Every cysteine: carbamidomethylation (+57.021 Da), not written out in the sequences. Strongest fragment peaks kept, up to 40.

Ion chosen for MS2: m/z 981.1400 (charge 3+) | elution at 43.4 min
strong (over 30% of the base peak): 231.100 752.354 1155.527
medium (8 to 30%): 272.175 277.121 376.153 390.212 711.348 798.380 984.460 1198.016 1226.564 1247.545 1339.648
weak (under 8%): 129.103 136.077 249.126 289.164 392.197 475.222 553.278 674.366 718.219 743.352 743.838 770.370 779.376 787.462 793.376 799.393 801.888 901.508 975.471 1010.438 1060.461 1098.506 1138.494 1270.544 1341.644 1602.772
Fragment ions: y3+ (289.164) | y4+ (390.212) | y5+ (553.278) | y7+ (711.348) | y8+ (798.380) | y9+ (984.460) | y10+ (1098.506) | y11+ (1155.527) | y12+ (1226.564) | y13+ (1339.648) | b6+ (674.366) | b7+ (787.462) | b8+ (901.508) | b14++ (752.354) | b15+ (1602.772) | b15++ (801.888) | y11-NH3+ (1138.494) | b14-H2O++ (743.352) | b14-NH3++ (743.838) | b15-NH3++ (793.376) | precursor-NH3+++ (975.471) | imm. Y (136.077)
Best hit: RVLSAM[Oxidation]INSNDDNGVLAGNWSGTYTGGR (confident, 99%)
Modified residues: oxidation on M6
Monoisotopic mass: 2940.3784 Da
Cleavages seen: 14 of 27
Source protein: Protein-glutamine gamma-glutamyltransferase E (TGM3, Q08188)
Protein positions: 218-245
Precursor neutral mass: 2940.398 Da
Order taken from the database: R1-M6, S9-G14, G22-T23, G26-R28

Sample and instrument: Derived from Homo sapiens. Fragmentation was carried out by HCD.